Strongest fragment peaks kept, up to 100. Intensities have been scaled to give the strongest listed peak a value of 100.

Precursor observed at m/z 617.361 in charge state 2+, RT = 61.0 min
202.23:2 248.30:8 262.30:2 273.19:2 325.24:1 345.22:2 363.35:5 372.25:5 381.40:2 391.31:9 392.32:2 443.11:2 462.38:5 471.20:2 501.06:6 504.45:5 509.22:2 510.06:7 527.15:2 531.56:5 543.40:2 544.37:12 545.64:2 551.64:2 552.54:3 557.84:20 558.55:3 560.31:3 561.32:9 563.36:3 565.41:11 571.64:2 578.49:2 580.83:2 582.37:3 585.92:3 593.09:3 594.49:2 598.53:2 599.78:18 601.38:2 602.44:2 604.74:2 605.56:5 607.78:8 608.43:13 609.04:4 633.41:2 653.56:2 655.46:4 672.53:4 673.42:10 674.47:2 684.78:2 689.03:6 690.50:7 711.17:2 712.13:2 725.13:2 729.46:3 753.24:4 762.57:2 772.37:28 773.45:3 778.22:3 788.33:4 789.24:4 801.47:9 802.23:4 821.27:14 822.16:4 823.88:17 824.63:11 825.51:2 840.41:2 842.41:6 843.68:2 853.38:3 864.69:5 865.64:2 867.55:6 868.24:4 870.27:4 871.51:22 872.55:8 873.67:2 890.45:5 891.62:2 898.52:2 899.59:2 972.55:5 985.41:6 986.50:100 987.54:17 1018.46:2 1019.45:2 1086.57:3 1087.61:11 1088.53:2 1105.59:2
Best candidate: LK[Label:13C(6)]DVVEYLDK[Label:13C(6)] (prob. 0.99)
Molecular formula: C44[13C]12H92N12O18
Calculated monoisotopic mass: 1232.7055 Da
Explained intensity: 42%
Bonds covered: 5 of 9
Species: Saccharomyces cerevisiae
Precursor neutral mass: 1232.707 Da
Residues the ladder does not order: L1-K2, Y7-K10
Peak labels: 248.30: b(2) | 462.38: b(4) | 544.37: y(4) | 561.32: b(5) | 608.43: parent-H2O^2 | 655.46: y(5)-H2O | 672.53: b(6)-H2O | 673.42: y(5) | 674.47: y(5) iso1 | 690.50: b(6) | 772.37: y(6) | 773.45: y(6) iso1 | 871.51: y(7) | 872.55: y(7) iso1 | 986.50: y(8) | 987.54: y(8) iso1

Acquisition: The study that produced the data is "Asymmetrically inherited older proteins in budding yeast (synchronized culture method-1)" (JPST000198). The sample originates from Saccharomyces cerevisiae. Recorded for this sample: material: daughter cells; treatment: alpha-factor synchronization; time: one cell cycle after G1 release; fraction: fraction 5. Digestion: trypsin. Instrument: LTQ Orbitrap. MS2 resolution: low (0.5 m/z tolerance).